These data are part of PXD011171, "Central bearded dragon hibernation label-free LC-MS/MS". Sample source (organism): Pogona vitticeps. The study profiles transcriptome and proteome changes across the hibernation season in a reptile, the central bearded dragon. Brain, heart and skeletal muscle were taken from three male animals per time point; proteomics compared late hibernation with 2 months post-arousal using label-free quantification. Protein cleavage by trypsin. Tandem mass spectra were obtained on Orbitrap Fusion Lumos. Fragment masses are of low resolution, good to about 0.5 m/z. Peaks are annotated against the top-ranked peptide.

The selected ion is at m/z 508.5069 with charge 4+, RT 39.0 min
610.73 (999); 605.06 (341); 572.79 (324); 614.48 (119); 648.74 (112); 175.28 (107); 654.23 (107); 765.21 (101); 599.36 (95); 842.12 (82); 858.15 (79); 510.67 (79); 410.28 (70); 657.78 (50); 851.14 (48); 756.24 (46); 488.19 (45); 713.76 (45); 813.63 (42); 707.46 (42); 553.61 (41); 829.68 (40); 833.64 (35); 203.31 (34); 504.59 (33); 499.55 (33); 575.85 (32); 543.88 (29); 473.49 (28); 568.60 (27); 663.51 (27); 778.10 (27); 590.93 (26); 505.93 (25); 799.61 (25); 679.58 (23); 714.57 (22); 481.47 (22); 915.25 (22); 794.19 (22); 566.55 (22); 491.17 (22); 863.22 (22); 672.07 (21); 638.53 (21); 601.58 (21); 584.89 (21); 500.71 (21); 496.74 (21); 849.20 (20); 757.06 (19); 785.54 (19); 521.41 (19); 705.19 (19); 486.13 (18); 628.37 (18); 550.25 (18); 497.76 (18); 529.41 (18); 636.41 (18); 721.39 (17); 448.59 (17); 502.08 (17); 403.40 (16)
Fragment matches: 614.48 [y11++], 765.21 [y14++ +SVD], 829.68 [y15++ +E], 858.15 [y16++ +G], 610.73 [y17+++ +N], 654.23 [y18+++ +M], 599.36 [y6-H2O], 175.28 [a2], 572.79 [y16+++ or b11++]
Peptide call: AMNGESVDGRQIRVDQAGK
Posterior probability: 0.98
Calculated monoisotopic mass: 2029.9963 Da
Precursor mass error: +1.1 ppm
Matched intensity: 50%
Bonds covered: 6 of 18
Observed mass: 2029.998 Da
Order taken from the database: S6-D8, G9-K19